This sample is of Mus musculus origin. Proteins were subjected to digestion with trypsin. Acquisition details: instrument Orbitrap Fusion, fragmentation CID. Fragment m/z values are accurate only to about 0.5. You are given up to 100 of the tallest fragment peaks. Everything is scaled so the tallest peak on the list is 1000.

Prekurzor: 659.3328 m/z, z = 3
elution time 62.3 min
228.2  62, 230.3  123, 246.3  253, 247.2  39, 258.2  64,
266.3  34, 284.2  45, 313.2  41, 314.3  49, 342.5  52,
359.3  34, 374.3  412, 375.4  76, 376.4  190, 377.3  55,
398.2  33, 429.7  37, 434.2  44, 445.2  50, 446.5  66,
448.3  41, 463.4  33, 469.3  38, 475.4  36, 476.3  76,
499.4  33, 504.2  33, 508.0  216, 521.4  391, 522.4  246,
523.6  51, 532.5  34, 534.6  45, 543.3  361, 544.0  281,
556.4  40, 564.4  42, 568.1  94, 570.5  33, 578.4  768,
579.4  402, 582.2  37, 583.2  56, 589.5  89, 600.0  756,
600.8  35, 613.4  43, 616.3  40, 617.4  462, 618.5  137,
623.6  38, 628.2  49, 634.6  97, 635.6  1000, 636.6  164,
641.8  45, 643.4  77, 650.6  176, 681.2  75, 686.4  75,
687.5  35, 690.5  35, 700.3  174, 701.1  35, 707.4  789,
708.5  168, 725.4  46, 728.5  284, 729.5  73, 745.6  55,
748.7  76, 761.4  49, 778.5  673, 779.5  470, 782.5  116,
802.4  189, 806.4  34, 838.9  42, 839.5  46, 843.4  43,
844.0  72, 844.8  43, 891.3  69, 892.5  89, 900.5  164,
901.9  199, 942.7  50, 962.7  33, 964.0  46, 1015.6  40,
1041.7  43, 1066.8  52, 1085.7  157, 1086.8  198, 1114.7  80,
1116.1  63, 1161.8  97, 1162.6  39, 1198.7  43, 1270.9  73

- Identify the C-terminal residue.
  It is arginine (R).

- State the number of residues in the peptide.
  Residues: 18.

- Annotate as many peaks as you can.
  - 228.2: y2-H2O
- 246.3: y2
- 374.3: y3
- 375.4: y3 iso1
- 508.0: b9(2+)
- 521.4: y4
- 543.3: b10(2+)
- 578.4: y5
- 589.5: a4
- 600.0: b11(2+)
- 617.4: b4
- 618.5: b4 iso1
- 635.6: b12(2+)
- 700.3: b13(2+)
- 707.4: y6
- 708.5: y6 iso1
- 728.5: b14(2+)
- 761.4: y7-NH3
- 778.5: y7
- 802.4: b15(2+)
- 892.5: b17-H2O(2+)
- 900.5: b7
- 901.9: b17(2+)
- 962.7: y9
- 1085.7: b10
- 1198.7: b11

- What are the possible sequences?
  (tmt)-AQGMPEGGGALAEGFQAR, 99%